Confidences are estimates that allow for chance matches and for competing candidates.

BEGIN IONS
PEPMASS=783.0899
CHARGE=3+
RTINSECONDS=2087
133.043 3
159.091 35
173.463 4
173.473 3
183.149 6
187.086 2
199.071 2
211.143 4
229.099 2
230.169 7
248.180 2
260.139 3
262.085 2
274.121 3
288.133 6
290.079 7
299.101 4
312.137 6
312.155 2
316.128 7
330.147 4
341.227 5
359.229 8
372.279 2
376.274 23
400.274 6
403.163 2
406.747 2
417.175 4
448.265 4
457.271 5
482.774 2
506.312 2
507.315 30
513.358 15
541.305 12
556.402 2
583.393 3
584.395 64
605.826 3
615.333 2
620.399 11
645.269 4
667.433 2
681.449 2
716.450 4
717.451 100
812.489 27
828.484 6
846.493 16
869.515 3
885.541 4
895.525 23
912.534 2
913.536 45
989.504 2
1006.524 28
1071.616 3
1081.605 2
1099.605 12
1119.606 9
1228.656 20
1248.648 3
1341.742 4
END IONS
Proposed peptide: [+229.1629]-GILAPMTWEIC[+57.0215]EPLMK[+229.1629] (confident, 99%)
Monoisotopic mass: 2346.2555 Da
Error: -3.3 ppm
Source protein: Saccharopine dehydrogenase [NADP(+), L-glutamate-forming] (CTHT_0065790, G0SGC1)
Taxon: Chaetomium thermophilum
Observed mass: 2346.248 Da
Fragment matches: imm C(cam) = 133.04, imm W = 159.09, int(PL-CO) = 183.15, int(PL) = 211.14, int(PM) = 229.10, tag ion = 230.17, int(TW-CO) = 260.14, int(C[+57.0215]E-CO) = 262.09, int(IC[+57.0215]) = 274.12, int(TW) = 288.13, int(C[+57.0215]E) = 290.08, int(PMT-H2O) = 312.14, int(WE) = 316.13, int(PMT) = 330.15, y4++ = 359.23, a2 = 372.28, y1 = 376.27, b2 = 400.27, int(EIC[+57.0215]) = 403.16, int(TWE) = 417.18, y2 = 507.32, b3 = 513.36, a4 = 556.40, b4 = 584.40, y3 = 620.40, int(PMTWE) = 645.27, b5 = 681.45, y4 = 717.45, b6 = 812.49, y5-H2O = 828.48, y5 = 846.49, a7 = 885.54, b7-H2O = 895.53, b7 = 913.54, y6-NH3 = 989.50, y6 = 1006.52, a8 = 1071.62, b8-H2O = 1081.61, b8 = 1099.61, y7 = 1119.61, b9 = 1228.66, y8 = 1248.65, b10 = 1341.74

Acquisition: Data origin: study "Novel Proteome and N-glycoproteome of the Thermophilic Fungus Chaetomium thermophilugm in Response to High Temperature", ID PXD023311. Derived from Thermochaetoides thermophila. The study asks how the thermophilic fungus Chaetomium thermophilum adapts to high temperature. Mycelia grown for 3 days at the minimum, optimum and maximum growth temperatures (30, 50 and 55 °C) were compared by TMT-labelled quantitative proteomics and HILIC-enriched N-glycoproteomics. Conditions of this sample: strain: CGMCC 3.17990; material: mycelium; medium: CCM medium; time: 3 days growth; temperature: 30, 50 and 55 °C mixed in one TMT set; fraction: 14. The protease here was trypsin. Spectra from Q Exactive Plus, fragmentation method HCD.